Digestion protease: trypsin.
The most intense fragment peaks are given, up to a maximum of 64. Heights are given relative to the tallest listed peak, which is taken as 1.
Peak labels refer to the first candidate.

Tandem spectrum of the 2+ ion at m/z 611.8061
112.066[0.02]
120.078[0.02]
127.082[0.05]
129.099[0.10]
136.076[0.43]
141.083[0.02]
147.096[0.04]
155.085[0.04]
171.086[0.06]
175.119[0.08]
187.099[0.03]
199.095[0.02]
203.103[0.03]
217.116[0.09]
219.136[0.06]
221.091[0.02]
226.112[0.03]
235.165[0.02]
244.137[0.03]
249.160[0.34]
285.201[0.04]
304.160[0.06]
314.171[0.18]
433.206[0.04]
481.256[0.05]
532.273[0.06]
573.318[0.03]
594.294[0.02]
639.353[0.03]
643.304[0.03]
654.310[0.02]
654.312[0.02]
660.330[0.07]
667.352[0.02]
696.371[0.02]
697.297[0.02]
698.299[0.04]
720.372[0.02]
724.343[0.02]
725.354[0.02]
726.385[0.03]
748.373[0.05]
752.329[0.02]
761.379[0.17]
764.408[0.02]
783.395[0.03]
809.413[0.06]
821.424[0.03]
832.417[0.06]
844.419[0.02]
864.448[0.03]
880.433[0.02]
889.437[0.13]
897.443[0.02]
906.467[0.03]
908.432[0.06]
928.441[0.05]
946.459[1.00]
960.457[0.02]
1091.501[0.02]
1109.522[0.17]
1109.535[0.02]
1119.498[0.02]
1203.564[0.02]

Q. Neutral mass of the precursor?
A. From (m/z − 1.00728) × 2 we get 1221.598 Da.

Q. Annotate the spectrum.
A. 175.119 -> y1+ +R | 304.160 -> y2+ +E | 433.206 -> y3+ +E | 532.273 -> y4+ +V | 660.330 -> y5+ +Q | 761.379 -> y6+ +T | 832.417 -> y7+ +A | 889.437 -> y8+ +G | 946.459 -> y9+ +G | 1109.522 -> y10+ +Y | 643.304 -> y5-NH3+ | 928.441 -> y9-H2O+ | 249.160 -> a2+ | 221.091 -> YG internal | 136.076 -> imm. Y

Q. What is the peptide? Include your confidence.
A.
1) LYGGATQVEER, probability 99%